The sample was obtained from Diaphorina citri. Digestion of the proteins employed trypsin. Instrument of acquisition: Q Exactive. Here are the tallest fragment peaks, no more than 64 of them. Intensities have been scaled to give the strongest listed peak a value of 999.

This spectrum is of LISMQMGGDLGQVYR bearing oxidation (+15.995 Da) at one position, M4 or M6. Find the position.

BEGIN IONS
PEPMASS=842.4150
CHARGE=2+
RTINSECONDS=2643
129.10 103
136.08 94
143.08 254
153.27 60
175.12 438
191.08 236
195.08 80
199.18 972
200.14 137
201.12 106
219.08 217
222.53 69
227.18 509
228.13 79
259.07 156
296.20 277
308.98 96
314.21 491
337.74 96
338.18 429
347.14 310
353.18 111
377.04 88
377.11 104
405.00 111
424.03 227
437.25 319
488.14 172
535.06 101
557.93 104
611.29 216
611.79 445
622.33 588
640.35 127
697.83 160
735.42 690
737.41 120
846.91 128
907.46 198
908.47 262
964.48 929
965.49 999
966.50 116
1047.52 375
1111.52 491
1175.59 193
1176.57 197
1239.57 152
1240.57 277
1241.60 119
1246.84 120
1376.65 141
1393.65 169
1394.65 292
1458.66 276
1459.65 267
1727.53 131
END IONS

The ions y10+ at 1111.52 and y11+ at 1239.57 fit M6 and not M4. Modified at M6: LISMQM(+15.99)GGDLGQVYR.

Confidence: 0.99
Peaks accounted for: y1+ (175.12); y2+ (338.18); y3+ (437.25); y5+ (622.33); y6+ (735.42); y8+ (907.46); y9+ (964.48); y10+ (1111.52); y11+ (1239.57); b2+ (227.18); b3+ (314.21); y10-CH4SO+ (1047.52); y11-H2O++ (611.29); y11-NH3++ (611.79); y13-CH4SO+ (1393.65); b3-H2O+ (296.20); a2+ (199.18); int SM-CO (191.08); int QV-CO (200.14); int IS (201.12); int SM (219.08); int QV (228.13); int SMQ (347.14); int M(+15.99)GGD (377.11); Imm-Y (136.08); y9+ isotope (965.49)